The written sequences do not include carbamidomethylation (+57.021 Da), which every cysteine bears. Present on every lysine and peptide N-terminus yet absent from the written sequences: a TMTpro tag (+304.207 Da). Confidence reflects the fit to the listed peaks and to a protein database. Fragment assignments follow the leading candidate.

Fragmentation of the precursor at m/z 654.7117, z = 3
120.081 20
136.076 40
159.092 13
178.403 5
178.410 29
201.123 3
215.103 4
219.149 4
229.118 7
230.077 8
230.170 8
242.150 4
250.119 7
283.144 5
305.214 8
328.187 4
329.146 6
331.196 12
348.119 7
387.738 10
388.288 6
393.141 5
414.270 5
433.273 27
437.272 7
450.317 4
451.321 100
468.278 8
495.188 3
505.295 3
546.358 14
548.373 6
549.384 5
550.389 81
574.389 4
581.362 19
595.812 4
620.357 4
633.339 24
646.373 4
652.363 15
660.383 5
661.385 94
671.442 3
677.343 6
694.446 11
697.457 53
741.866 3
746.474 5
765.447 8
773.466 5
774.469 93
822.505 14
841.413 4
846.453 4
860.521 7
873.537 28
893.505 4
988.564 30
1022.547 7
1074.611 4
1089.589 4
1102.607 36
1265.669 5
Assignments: 451.321 [y1], 661.385 [b3], 774.469 [b4], 550.389 [y2], 697.457 [y3], 136.076 [imm(Y)], 1102.607 [b7], 988.564 [b6], 873.537 [b5], 433.273 [b1], 120.081 [imm(F)], 546.358 [b2], 230.077 [DN internal], 305.214 [whole tag], 229.118 [ID internal], 860.521 [y4], 329.146 [VDN internal], 746.474 [a4], 393.141 [DNY internal], 1265.669 [b8], 1089.589 [y6], 328.187 [DLV internal], 1074.611 [a7], 215.103 [VD internal], 201.123 [ID-28 internal]
Proposed peptides:
1. QIDLVDNYFVK: 0.99
Modified residues: only the fixed ones
Theoretical neutral mass: 1961.1119 Da
Precursor mass error: +0.7 ppm
Bond coverage: 10 of 10
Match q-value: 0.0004
Source protein: E3 ubiquitin-protein ligase TRIM33 (TRIM33, Q9UPN9)
Taxon: Homo sapiens
Measured neutral mass: 1961.113 Da

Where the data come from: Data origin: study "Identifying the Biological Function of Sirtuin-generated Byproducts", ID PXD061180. Organism: Homo sapiens. Conditions of this sample: strain: HCT116; material: cell lysate; extract: soluble fraction after 48-58 °C heat gradient; multiplexed treatments: water control, O-acetyl-ADP-ribose, ADP-ribose, nicotinamide, NAD, AMP (1 mM each). Cleavage enzyme: trypsin. Mass spectrometer: Orbitrap Fusion Lumos. Fragmentation method: HCD.